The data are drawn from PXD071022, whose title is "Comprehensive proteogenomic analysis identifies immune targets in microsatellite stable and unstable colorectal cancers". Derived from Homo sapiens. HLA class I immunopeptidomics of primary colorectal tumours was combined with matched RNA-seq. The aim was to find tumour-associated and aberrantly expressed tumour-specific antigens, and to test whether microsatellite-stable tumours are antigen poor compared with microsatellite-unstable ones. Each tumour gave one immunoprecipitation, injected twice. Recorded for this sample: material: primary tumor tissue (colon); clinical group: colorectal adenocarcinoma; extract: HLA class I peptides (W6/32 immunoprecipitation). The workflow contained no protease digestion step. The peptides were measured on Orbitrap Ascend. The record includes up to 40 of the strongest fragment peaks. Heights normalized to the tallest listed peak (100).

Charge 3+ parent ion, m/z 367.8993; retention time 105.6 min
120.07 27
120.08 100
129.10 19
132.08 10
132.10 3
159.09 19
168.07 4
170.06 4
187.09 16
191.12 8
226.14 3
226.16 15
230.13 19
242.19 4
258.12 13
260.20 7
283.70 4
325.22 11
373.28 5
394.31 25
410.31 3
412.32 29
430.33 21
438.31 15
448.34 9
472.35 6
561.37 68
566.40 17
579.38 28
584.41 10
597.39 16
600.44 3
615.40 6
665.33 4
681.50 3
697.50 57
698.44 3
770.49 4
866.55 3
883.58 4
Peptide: FAWPKVLKI
Reliability: very high
Mods: none
Calculated mass: 1100.6746 Da
Mass error: +1.3 ppm
Share of listed intensity explained: 42%
Bond coverage: 7 of 8
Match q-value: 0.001
Species: Homo sapiens
Precursor neutral mass: 1100.676 Da
Peak assignments: {"132.10": "y1 +I", "260.20": "y2 +K", "373.28": "y3 +L", "472.35": "y4 +V", "600.44": "y5 +K", "697.50": "y6 +P", "883.58": "y7 +W", "242.19": "y2-H2O", "866.55": "y7-NH3", "191.12": "a2", "325.22": "internal PKV", "438.31": "internal PKVL", "566.40": "internal PKVLK", "120.08": "immonium F", "159.09": "immonium W"}